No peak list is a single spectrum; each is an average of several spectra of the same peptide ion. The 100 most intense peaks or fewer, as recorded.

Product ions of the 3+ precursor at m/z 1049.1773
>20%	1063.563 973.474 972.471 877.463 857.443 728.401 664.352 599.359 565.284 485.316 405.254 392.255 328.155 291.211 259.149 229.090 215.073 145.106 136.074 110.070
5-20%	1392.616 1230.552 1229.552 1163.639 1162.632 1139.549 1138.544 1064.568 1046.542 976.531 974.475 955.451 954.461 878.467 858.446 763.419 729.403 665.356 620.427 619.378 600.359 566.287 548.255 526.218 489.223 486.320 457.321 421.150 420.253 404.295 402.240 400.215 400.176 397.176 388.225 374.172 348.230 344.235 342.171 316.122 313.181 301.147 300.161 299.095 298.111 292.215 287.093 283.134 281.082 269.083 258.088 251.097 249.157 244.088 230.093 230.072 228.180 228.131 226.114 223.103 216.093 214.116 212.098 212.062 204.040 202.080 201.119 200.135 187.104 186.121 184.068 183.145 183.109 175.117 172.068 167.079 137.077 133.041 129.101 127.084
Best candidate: [iTRAQ4plex]-NLLNEEDPC[Carbamidomethyl]YINNSYVSVNVVC[Carbamidomethyl]NK[iTRAQ4plex] (secure)
PTMs: an iTRAQ 4-plex tag on the N-terminus, carbamidomethylation on C9, carbamidomethylation on C22 and an iTRAQ 4-plex tag on K24; Theoretical neutral mass: 3144.5100 Da; Species: Plasmodium falciparum; Order not fixed by the main ion series: P8-C9, I11-Y15
Labelled peaks: C(cam) immonium = 133.041, Y immonium = 136.074, Y immonium iso1 = 137.077, cleaved tag = 145.106, int(NS-H2O) = 184.068, int(VN-CO) = 186.121, int(VS) = 187.104, int(LN-CO) = 200.135, int(NS) = 202.080, int(VN) = 214.116, int(NE-CO) = 216.093, int(SY-CO) = 223.103, int(LN) = 228.131, int(NN) = 229.090, int(PC[Carbamidomethyl]-CO) = 230.093, int(NE) = 244.088, int(SY) = 251.097, int(PC[Carbamidomethyl]) = 258.088, b1 = 259.149, int(SVN-H2O) = 283.134, y1 = 291.211, y1 iso1 = 292.215, int(NNS-H2O) = 298.111, int(SVN) = 301.147, int(VNV) = 313.181, int(NNS) = 316.122, int(INN) = 342.171, a2 = 344.235, y2-NH3 = 388.225, int(VSVN) = 400.215, y2 = 405.254, int(PC[Carbamidomethyl]Y) = 421.150, a3 = 457.321, b3 = 485.316, b3 iso1 = 486.320, y3-NH3 = 548.255, y3 = 565.284, y3 iso1 = 566.287, b4 = 599.359, b4 iso1 = 600.359, y4 = 664.352, y4 iso1 = 665.356, b5 = 728.401, b5 iso1 = 729.403, y5 = 763.419, b6 = 857.443, b6 iso1 = 858.446, y6 = 877.463, y6 iso1 = 878.467, b7-H2O = 954.461, b7-NH3 = 955.451, b7 = 972.471, b7 iso1 = 973.474, b7 iso2 = 974.475, y7 = 976.531, y8-NH3 = 1046.542, y8 = 1063.563, y8 iso1 = 1064.568, y9 = 1162.632, y9 iso1 = 1163.639, b9 = 1229.552, b9 iso1 = 1230.552, b10 = 1392.616

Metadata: Organism(s): Plasmodium falciparum. Dissociation method: HCD.